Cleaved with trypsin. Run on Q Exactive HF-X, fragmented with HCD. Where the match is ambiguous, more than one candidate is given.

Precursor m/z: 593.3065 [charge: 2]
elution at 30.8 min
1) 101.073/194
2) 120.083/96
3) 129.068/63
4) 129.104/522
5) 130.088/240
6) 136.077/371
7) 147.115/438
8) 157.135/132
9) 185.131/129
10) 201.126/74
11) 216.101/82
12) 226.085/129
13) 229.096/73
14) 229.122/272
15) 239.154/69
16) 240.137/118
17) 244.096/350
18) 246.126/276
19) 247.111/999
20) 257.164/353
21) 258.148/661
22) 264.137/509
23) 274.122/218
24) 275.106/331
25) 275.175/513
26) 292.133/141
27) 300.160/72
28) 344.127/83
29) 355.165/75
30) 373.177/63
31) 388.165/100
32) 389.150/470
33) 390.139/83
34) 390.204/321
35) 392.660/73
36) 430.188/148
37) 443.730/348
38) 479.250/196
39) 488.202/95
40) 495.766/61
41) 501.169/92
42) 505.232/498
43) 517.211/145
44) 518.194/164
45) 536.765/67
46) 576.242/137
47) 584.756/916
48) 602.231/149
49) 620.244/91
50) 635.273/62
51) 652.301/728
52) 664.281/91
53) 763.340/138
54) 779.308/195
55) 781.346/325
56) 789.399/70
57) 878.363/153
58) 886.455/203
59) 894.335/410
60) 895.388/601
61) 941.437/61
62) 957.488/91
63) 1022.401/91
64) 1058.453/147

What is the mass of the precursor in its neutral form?
(m/z − 1.00728) × 2 = 1184.598 Da.

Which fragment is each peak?
129.10: y1-H2O; 147.12: y1; 136.08: Imm-Y; 443.73: y8²⁺; 229.12: b2; 130.09: y1-NH3; 886.46: y8; 479.25: y9²⁺; 957.49: y9; 201.13: a2; 300.16: b3; 789.40: y7; 536.77: y10²⁺

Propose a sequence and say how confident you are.
  IDAPGHADYVK (0.99)